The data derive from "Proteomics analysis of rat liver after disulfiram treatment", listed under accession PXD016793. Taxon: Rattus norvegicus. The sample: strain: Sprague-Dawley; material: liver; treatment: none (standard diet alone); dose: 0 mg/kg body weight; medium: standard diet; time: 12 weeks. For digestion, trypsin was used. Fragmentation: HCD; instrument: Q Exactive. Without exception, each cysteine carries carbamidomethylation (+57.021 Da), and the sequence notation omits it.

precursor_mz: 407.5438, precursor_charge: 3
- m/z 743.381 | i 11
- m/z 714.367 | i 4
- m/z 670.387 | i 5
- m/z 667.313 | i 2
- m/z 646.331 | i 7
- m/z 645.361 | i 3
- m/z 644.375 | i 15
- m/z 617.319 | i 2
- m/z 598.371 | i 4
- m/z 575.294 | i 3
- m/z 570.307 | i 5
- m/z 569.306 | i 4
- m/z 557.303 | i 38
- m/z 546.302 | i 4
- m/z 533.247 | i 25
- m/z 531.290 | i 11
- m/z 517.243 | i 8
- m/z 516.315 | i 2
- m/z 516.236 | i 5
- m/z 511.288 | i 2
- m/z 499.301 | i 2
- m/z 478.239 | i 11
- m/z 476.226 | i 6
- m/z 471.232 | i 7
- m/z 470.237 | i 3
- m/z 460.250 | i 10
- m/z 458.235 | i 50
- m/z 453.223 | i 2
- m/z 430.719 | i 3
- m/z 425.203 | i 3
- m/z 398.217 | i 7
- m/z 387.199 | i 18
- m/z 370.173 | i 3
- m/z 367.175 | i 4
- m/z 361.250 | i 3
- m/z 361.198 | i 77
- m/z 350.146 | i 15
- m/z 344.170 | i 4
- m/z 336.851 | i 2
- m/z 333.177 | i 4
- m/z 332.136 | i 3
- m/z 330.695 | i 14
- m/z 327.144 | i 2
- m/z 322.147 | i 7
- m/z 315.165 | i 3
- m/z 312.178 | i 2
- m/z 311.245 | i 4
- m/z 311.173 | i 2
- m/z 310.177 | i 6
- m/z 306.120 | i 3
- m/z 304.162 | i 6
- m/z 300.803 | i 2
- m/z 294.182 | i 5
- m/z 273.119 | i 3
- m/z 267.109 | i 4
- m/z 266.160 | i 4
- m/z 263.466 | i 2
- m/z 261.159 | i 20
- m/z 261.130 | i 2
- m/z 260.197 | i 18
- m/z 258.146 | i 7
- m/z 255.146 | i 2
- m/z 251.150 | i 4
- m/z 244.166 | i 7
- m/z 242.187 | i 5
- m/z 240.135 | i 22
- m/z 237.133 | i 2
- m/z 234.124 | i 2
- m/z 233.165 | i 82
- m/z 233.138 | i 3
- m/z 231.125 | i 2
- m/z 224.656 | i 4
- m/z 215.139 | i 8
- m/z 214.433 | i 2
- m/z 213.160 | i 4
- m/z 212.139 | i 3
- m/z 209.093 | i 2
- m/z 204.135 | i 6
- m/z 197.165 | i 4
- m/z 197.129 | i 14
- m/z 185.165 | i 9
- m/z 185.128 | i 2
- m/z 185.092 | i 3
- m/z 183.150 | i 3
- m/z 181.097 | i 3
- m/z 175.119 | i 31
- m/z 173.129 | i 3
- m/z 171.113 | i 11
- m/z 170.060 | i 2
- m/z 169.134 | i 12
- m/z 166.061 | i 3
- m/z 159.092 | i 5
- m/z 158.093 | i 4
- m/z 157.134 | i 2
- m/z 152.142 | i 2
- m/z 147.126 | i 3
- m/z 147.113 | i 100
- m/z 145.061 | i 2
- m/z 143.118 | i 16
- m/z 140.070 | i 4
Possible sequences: {"[-18.0106]-ETHKPLGDWR": "about even"}
Ions assigned: y1-NH3 = 158.093, W immonium = 159.092, y1 = 175.119, a2 = 185.092, b3-H2O = 332.136, y8^3 = 336.851, y2-NH3 = 344.170, b3 = 350.146, y2 = 361.198, b8^2 = 430.719, y3 = 476.226, b4 = 478.239, y4 = 533.247, b5 = 575.294, y5 = 646.331, y6 = 743.381